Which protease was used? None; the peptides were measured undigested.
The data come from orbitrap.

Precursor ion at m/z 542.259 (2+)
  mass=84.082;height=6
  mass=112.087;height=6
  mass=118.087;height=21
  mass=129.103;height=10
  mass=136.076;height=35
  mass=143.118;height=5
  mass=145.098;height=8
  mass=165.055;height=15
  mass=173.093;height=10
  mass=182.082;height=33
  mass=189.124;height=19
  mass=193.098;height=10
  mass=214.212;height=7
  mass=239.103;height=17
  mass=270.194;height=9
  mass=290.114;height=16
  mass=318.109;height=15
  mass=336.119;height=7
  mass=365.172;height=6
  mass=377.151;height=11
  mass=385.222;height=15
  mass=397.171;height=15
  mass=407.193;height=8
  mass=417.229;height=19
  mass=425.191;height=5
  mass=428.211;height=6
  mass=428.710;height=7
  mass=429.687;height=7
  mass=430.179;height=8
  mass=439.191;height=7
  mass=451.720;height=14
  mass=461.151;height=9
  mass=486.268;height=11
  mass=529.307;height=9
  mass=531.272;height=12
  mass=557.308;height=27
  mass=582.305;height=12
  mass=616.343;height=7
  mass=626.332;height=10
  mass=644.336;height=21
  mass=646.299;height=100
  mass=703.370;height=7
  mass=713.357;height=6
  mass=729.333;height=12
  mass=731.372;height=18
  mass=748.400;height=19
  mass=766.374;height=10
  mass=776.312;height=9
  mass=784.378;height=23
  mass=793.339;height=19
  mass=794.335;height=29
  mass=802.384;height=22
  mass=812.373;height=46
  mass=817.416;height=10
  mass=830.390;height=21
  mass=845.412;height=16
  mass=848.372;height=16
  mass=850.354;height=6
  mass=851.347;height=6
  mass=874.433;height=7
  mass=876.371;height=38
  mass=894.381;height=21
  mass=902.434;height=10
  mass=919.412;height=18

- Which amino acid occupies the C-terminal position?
  Tyrosine (Y)

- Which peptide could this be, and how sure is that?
  RLDTASSNGY
Confidence: secure, 99%

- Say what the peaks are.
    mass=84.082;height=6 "none"
  mass=112.087;height=6 "R-NH3 immonium"
  mass=118.087;height=21 "none"
  mass=129.103;height=10 "none"
  mass=136.076;height=35 "Y immonium"
  mass=143.118;height=5 "none"
  mass=145.098;height=8 "none"
  mass=165.055;height=15 "none"
  mass=173.093;height=10 "none"
  mass=182.082;height=33 "y1"
  mass=189.124;height=19 "none"
  mass=193.098;height=10 "none"
  mass=214.212;height=7 "none"
  mass=239.103;height=17 "y2"
  mass=270.194;height=9 "b2"
  mass=290.114;height=16 "none"
  mass=318.109;height=15 "none"
  mass=336.119;height=7 "y3-NH3"
  mass=365.172;height=6 "none"
  mass=377.151;height=11 "none"
  mass=385.222;height=15 "b3"
  mass=397.171;height=15 "none"
  mass=407.193;height=8 "none"
  mass=417.229;height=19 "none"
  mass=425.191;height=5 "none"
  mass=428.211;height=6 "none"
  mass=428.710;height=7 "none"
  mass=429.687;height=7 "none"
  mass=430.179;height=8 "none"
  mass=439.191;height=7 "none"
  mass=451.720;height=14 "b9 2+"
  mass=461.151;height=9 "none"
  mass=486.268;height=11 "b4"
  mass=529.307;height=9 "none"
  mass=531.272;height=12 "none"
  mass=557.308;height=27 "b5"
  mass=582.305;height=12 "none"
  mass=616.343;height=7 "a6"
  mass=626.332;height=10 "b6-H2O"
  mass=644.336;height=21 "b6"
  mass=646.299;height=100 "none"
  mass=703.370;height=7 "none"
  mass=713.357;height=6 "b7-H2O"
  mass=729.333;height=12 "none"
  mass=731.372;height=18 "b7"
  mass=748.400;height=19 "none"
  mass=766.374;height=10 "none"
  mass=776.312;height=9 "none"
  mass=784.378;height=23 "none"
  mass=793.339;height=19 "none"
  mass=794.335;height=29 "none"
  mass=802.384;height=22 "none"
  mass=812.373;height=46 "none"
  mass=817.416;height=10 "a8"
  mass=830.390;height=21 "none"
  mass=845.412;height=16 "b8"
  mass=848.372;height=16 "none"
  mass=850.354;height=6 "none"
  mass=851.347;height=6 "none"
  mass=874.433;height=7 "none"
  mass=876.371;height=38 "none"
  mass=894.381;height=21 "none"
  mass=902.434;height=10 "b9"
  mass=919.412;height=18 "none"

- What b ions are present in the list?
  b2, b3, b4, b5, b6, b7, b8 and b9.

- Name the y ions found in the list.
  y1 and y2.